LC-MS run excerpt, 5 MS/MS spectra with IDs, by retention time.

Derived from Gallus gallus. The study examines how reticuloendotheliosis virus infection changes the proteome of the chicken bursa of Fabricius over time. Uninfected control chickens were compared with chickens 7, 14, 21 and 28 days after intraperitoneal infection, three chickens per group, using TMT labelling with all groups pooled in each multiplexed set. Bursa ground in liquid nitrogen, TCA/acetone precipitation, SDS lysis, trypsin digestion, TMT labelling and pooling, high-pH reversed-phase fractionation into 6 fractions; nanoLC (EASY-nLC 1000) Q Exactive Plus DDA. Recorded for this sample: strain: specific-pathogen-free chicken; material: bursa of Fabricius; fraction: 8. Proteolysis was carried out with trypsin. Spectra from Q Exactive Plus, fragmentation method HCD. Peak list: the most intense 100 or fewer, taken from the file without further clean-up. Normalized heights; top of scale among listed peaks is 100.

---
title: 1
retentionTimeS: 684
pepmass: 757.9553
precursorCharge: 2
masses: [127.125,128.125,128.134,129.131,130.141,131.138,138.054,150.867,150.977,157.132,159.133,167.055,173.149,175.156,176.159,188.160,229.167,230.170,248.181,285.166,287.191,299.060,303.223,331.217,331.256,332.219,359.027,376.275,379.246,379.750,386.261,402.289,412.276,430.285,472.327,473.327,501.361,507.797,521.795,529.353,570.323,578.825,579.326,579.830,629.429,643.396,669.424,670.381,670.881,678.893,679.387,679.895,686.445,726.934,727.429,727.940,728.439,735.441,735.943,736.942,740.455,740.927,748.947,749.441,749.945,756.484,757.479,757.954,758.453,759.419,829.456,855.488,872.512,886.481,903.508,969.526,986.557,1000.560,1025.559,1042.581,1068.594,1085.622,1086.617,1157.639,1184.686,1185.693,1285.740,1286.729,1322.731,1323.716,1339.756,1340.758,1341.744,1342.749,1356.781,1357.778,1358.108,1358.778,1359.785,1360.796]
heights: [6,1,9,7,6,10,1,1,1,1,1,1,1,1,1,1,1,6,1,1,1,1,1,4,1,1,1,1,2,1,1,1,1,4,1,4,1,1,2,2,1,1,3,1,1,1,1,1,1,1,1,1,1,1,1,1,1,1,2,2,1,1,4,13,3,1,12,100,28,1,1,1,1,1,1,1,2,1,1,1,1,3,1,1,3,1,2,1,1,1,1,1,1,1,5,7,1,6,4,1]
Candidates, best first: {"[+229.1629]-TVVNDAGRPK[+229.1629]": 0.99}
Modifications: a TMT 6/10/11-plex tag on the N-terminus and a TMT 6/10/11-plex tag on K10
Chemical formula: C60[13C]8H117N17[15N]2O19
Explained intensity: 77%
Backbone bonds with an ion: 9 of 9
Specificity: one end was not made by the enzyme
Residues the ladder does not order: none
Assigned peaks: 127.125: tag reporter; 128.125: tag reporter; 128.134: tag reporter; 129.131: tag reporter; 130.141: tag reporter; 131.138: tag reporter; 230.170: intact tag; 285.166: int. AGR; 303.223: a1; 331.217: b1; 332.219: b1 isotope; 376.275: y1; 379.246: y5++; 379.750: y5++ isotope; 402.289: a2; 412.276: b2-H2O; 430.285: b2; 473.327: y2; 501.361: a3; 521.795: b8++; 529.353: b3; 570.323: b9++; 629.429: y3; 643.396: b4; 669.424: y4-NH3; 686.445: y4; 740.455: y5-NH3; 748.947: precursor-H2O++; 749.441: precursor-NH3++; 749.945: precursor-NH3++ isotope; 757.954: precursor++; 758.453: precursor++ isotope; 829.456: b6; 855.488: y6-NH3; 872.512: y6; 886.481: b7; 969.526: y7-NH3; 986.557: y7; 1025.559: b8-NH3; 1042.581: b8; 1068.594: y8-NH3; 1085.622: y8; 1086.617: y8 isotope; 1184.686: y9; 1185.693: y9 isotope

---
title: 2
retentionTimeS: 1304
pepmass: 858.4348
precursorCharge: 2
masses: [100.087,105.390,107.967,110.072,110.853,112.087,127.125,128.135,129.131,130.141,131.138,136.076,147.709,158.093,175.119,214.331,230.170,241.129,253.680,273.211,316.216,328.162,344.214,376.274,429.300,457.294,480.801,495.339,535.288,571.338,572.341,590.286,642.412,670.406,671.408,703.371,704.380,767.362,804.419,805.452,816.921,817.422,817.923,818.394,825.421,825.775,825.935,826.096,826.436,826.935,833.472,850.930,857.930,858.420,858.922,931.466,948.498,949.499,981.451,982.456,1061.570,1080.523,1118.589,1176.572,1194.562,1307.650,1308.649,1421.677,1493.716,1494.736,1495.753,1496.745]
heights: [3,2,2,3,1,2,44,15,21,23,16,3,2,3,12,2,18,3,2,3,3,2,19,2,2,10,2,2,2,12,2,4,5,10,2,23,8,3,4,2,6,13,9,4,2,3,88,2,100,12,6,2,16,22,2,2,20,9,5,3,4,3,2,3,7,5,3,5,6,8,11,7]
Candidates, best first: {"[+229.1629]-NLNVYDIGSTSM[+15.9949]R via the M+1 peak": 0.99}
Modifications: a TMT 6/10/11-plex tag on the N-terminus and oxidation on M12
Chemical formula: C69[13C]4H120N19[15N]O25S
Explained intensity: 78%
Backbone bonds with an ion: 9 of 12
Residues the ladder does not order: S9-M12
Assigned peaks: 112.087: imm(R-NH3); 127.125: tag reporter; 128.135: tag reporter; 129.131: tag reporter; 130.141: tag reporter; 131.138: tag reporter; 136.076: imm(Y); 158.093: y1-NH3; 175.119: y1; 230.170: intact tag; 316.216: a1; 344.214: b1; 429.300: a2; 457.294: b2; 571.338: b3; 572.341: b3 isotope; 590.286: y6-CH4SO; 642.412: a4; 670.406: b4; 671.408: b4 isotope; 703.371: y7-CH4SO; 704.380: y7-CH4SO isotope; 767.362: y7; 818.394: y8-CH4SO; 825.935: precursor-CH4SO++; 826.436: precursor-CH4SO++ isotope; 826.935: precursor-CH4SO++ 2nd isotope; 833.472: b5; 857.930: precursor++; 931.466: b6-NH3; 948.498: b6; 949.499: b6 isotope; 1061.570: b7; 1080.523: y10-CH4SO; 1118.589: b8; 1307.650: y12-CH4SO; 1308.649: y12-CH4SO isotope

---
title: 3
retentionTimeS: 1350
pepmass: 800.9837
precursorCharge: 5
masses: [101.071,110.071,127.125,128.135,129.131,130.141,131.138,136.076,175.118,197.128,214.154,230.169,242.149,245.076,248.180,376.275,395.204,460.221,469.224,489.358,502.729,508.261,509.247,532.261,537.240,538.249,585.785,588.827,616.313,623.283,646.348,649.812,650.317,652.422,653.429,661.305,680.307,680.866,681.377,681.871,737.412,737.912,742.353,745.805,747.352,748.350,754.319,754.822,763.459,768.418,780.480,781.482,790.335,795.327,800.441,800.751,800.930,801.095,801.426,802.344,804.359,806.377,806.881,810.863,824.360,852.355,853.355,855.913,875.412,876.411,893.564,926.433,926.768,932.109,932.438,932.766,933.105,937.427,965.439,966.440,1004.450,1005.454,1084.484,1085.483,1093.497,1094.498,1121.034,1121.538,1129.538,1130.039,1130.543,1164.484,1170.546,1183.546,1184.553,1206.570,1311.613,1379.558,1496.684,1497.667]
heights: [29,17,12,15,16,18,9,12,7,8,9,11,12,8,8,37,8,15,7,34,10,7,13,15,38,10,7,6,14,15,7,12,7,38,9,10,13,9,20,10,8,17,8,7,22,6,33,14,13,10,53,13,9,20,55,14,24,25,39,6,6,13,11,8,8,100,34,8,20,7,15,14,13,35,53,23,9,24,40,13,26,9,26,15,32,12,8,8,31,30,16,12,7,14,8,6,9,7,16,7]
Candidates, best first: {"[+229.1629]-YDN[+0.9840]GNGIQLPGTSGHPQTIGHQGQQVFFEEHGYR via the M+2 peak": 0.90}
Modifications: a TMT 6/10/11-plex tag on the N-terminus and deamidation on N3
Chemical formula: C173[13C]4H257N50[15N]O56
Explained intensity: 35%
Backbone bonds with an ion: 15 of 33
Residues the ladder does not order: Y1-D2, N5-L9, P10-H15, P16-Q22, G23-Q24, G32-Y33
Assigned peaks: 101.071: imm(Q); 110.071: imm(H); 127.125: tag reporter; 128.135: tag reporter; 129.131: tag reporter; 130.141: tag reporter; 131.138: tag reporter; 136.076: imm(Y); 175.118: y1; 230.169: intact tag; 395.204: y3; 508.261: b2; 532.261: y4; 537.240: int. PGTSGH; 623.283: b3; 661.305: y5; 680.307: b4; 790.335: y6; 804.359: y13-NH3++; 932.109: y25+++; 932.438: y25+++ isotope; 932.766: y25+++ 2nd isotope; 933.105: y25+++ 3rd isotope; 937.427: y7; 1084.484: y8; 1085.483: y8 isotope; 1121.034: y19-NH3++; 1121.538: y19-NH3++ isotope; 1129.538: y19++; 1130.039: y19++ isotope; 1130.543: y19++ 2nd isotope; 1183.546: y9; 1184.553: y9 isotope; 1311.613: y10; 1496.684: y12

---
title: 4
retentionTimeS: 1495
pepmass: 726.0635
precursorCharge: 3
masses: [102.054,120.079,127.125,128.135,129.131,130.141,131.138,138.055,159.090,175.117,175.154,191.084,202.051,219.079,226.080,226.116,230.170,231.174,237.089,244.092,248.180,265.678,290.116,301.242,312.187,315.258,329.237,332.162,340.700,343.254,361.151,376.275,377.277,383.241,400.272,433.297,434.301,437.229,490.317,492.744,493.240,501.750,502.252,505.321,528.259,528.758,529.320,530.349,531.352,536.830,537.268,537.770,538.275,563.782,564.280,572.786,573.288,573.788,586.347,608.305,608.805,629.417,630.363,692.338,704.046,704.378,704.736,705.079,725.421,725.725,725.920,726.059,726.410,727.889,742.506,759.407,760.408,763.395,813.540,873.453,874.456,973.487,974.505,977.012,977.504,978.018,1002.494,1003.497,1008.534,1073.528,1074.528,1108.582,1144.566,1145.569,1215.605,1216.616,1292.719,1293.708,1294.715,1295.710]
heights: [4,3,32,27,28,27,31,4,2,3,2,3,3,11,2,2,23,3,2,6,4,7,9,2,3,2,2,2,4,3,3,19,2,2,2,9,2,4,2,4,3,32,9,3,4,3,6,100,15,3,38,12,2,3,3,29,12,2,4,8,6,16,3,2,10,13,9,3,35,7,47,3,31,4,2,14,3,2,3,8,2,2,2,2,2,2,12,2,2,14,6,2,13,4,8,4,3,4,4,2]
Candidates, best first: {"[+229.1629]-GLETENEAAAM[+15.9949]ALVPGK[+229.1629] via the M+1 peak": 0.99}
Modifications: a TMT 6/10/11-plex tag on the N-terminus, oxidation on M11 and a TMT 6/10/11-plex tag on K17
Chemical formula: C88[13C]8H161N21[15N]2O31S
Explained intensity: 55%
Backbone bonds with an ion: 15 of 16
Residues the ladder does not order: G1-L2
Assigned peaks: 102.054: imm(E); 127.125: tag reporter; 128.135: tag reporter; 129.131: tag reporter; 130.141: tag reporter; 131.138: tag reporter; 191.084: int. AM[+15.9949]-CO; 219.079: int. AM[+15.9949]; 226.080: int. EN-H2O; 230.170: intact tag; 231.174: intact tag isotope; 244.092: int. EN; 265.678: y3++; 290.116: int. AAM[+15.9949]; 332.162: int. M[+15.9949]AL; 361.151: int. AAAM[+15.9949]; 376.275: y1; 377.277: y1 isotope; 400.272: b2; 433.297: y2; 434.301: y2 isotope; 529.320: b3; 530.349: y3; 531.352: y3 isotope; 629.417: y4; 630.363: b4; 725.725: precursor+++; 726.059: precursor+++ isotope; 742.506: y5; 759.407: b5; 760.408: b5 isotope; 813.540: y6; 873.453: b6; 874.456: b6 isotope; 974.505: a7; 1002.494: b7; 1003.497: b7 isotope; 1073.528: b8; 1074.528: b8 isotope; 1144.566: b9; 1145.569: b9 isotope; 1215.605: b10; 1216.616: b10 isotope

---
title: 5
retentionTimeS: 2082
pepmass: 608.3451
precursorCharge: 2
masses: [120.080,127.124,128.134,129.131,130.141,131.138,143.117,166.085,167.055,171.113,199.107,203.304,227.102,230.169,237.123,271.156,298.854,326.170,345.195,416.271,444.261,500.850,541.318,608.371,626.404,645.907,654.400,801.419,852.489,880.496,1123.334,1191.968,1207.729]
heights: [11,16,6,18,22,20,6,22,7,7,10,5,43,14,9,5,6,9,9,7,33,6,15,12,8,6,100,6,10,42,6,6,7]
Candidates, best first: {"[+229.1629]-DVPLPEVAF": 0.99}
Modifications: a TMT 6/10/11-plex tag on the N-terminus
Chemical formula: C55[13C]4H91N10[15N]O16
Explained intensity: 84%
Backbone bonds with an ion: 7 of 8
Specificity: one end was not made by the enzyme
Residues the ladder does not order: P5-E6
Assigned peaks: 120.080: imm(F); 127.124: tag reporter; 128.134: tag reporter; 129.131: tag reporter; 130.141: tag reporter; 131.138: tag reporter; 143.117: int. VA-CO; 166.085: y1; 171.113: int. VA; 199.107: int. PE-CO; 227.102: int. PE; 230.169: intact tag; 237.123: y2; 326.170: int. PEV; 345.195: b1; 416.271: a2; 444.261: b2; 541.318: b3; 626.404: a4; 654.400: b4; 880.496: b6